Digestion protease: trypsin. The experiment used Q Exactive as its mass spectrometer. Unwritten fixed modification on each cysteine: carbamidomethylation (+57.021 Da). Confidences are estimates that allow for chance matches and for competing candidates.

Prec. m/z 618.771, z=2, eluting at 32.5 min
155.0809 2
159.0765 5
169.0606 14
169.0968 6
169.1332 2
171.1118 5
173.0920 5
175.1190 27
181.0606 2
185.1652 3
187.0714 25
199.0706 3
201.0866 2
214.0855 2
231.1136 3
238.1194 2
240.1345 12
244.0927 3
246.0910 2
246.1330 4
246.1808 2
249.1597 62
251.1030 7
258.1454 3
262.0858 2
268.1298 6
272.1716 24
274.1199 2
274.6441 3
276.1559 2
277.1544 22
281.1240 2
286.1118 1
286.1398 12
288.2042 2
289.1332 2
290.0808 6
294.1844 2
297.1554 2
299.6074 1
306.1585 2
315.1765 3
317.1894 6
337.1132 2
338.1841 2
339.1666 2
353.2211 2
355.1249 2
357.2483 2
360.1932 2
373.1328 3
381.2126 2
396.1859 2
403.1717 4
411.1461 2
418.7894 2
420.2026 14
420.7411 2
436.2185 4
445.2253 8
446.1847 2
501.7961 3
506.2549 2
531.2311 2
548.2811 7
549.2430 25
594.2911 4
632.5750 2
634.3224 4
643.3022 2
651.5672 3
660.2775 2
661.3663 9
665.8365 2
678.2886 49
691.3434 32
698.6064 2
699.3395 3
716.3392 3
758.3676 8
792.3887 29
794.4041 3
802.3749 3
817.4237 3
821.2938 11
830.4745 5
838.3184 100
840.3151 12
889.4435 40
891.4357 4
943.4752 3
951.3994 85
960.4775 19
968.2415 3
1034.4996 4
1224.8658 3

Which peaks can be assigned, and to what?
838.3184 (y6) | 951.3994 (y7) | 678.2886 (y5) | 175.1190 (y1) | 549.2430 (y4) | 187.0714 (b2) | 420.2026 (y3) | 169.0606 (b2-H2O) | 286.1398 (b3) | 821.2938 (y6-NH3) | 268.1298 (b3-H2O) | 290.0808 (internal CE) | 159.0765 (a2) | 403.1717 (y3-NH3) | 244.0927 (internal EN) | 373.1328 (internal EEN) | 258.1454 (a3) | 660.2775 (y5-H2O) | 306.1585 (y2) | 246.0910 (internal NM) | 289.1332 (y2-NH3) | 531.2311 (y4-H2O) | 274.1199 (internal LC) | 262.0858 (internal CE-CO) | 355.1249 (internal EEN-H2O) | 411.1461 (y6-NH3 2+) | 381.2126 (b4-H2O)

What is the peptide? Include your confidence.
EGVLCEENMR (near certain, 99%)
Likely interfering peptide: YIAPTGPTGTMK (2+, m/z 618.82): 277.1544 (b2) | 634.3224 (y6) | 691.3434 (y7) | 792.3887 (y8) | 889.4435 (y9) | 960.4775 (y10)